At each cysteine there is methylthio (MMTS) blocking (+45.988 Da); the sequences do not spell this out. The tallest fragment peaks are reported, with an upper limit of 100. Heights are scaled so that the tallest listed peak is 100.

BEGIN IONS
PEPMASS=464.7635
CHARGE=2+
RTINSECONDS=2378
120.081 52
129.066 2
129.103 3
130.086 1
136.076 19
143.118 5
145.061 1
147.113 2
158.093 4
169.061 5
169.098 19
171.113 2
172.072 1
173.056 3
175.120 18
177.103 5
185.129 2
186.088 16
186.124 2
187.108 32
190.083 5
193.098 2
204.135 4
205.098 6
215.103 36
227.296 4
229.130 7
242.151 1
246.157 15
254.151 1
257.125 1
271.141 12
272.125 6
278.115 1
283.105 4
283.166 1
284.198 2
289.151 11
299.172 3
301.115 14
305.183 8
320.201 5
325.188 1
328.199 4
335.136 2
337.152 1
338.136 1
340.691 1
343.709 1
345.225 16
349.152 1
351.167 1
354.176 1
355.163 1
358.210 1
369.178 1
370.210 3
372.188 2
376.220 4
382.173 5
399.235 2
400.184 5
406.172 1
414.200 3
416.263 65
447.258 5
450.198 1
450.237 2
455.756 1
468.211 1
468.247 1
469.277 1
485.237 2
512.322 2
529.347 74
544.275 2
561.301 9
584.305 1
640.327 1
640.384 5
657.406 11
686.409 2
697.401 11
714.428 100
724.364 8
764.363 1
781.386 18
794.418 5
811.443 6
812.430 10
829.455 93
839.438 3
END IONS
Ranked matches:
1) VDGQLAVAR | very high
Calculated mass: 927.5138 Da
Mass error: -1.4 ppm
Intensity explained: 69%
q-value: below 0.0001
Measured neutral mass: 927.512 Da
Matched peaks:
- int AV-CO, 143.118
- int DG-CO, 145.061
- y1-NH3+, 158.093
- int AV, 171.113
- int DG, 173.056
- y1+, 175.120
- int LA, 185.129
- int GQ, 186.088
- a2+, 187.108
- b2+, 215.103
- y2-NH3+, 229.130
- int QL, 242.151
- y2+, 246.157
- b3+, 272.125
- int LAV, 284.198
- int GQL, 299.172
- int DGQ, 301.115
- y3-NH3+, 328.199
- y3+, 345.225
- int GQLA, 370.210
- a4+, 372.188
- b4-H2O+, 382.173
- y4-NH3+, 399.235
- b4+, 400.184
- int DGQL, 414.200
- y4+, 416.263
- p-H2O++, 455.756
- y5-NH3+, 512.322
- y5+, 529.347
- b6+, 584.305
- y6-NH3+, 640.384
- y6+, 657.406
- y7-NH3+, 697.401
- y7+, 714.428
- y8-H2O+, 811.443
- y8-NH3+, 812.430
- y8+, 829.455

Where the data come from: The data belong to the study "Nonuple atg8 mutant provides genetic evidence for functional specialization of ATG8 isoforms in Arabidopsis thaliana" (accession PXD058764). The material is from Arabidopsis thaliana. The sample: strain: Col-0; material: seedlings, 7-day-old; extract: streptavidin pull-down of biotinylated proteins, on-bead trypsin digest. Digest: trypsin. Instrument: Orbitrap Exploris 480 (fragmentation by HCD).